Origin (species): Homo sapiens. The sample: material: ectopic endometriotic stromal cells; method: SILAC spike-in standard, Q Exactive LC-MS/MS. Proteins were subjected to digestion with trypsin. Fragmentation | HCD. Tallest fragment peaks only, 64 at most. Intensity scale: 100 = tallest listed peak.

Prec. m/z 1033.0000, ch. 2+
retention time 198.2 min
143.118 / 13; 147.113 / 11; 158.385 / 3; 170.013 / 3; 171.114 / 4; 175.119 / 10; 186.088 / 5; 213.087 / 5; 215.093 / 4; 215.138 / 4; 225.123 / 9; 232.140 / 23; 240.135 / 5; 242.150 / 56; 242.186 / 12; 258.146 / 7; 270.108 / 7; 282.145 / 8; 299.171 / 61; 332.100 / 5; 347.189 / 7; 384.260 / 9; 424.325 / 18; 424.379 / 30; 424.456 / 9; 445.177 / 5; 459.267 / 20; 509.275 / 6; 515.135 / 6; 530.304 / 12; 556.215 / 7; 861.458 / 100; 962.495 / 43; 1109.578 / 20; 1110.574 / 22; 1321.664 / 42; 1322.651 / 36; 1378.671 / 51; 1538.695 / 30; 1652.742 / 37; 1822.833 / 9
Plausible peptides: {"LQGINC[+57.0215]GPDFTPSFANLGR as its M+1 isotope": "good"}
Share of listed intensity explained: 77%
Cleavages seen: 13 of 18
Observed mass: 2063.985 Da (M+1 peak)
Residues whose order the peaks leave open: L1-Q2, P8-D9, P12-F14, N16-L17
Interpreted peaks: int GI-CO 143.12; int GI 171.11; y(1) 175.12; int QG 186.09; int PD 213.09; b(2)-NH3 225.12; y(2) 232.14; b(2) 242.15; int GPD 270.11; b(3)-NH3 282.15; b(3) 299.17; int NC[+57.0215]G 332.10; y(4) 459.27; b(5)-NH3 509.28; y(5) 530.30; y(8) 861.46; y(9) 962.50; y(10) 1109.58; y(10) iso1 1110.57; y(12) 1321.66; y(13) 1378.67; y(14) 1538.70; y(15) 1652.74; y(17) 1822.83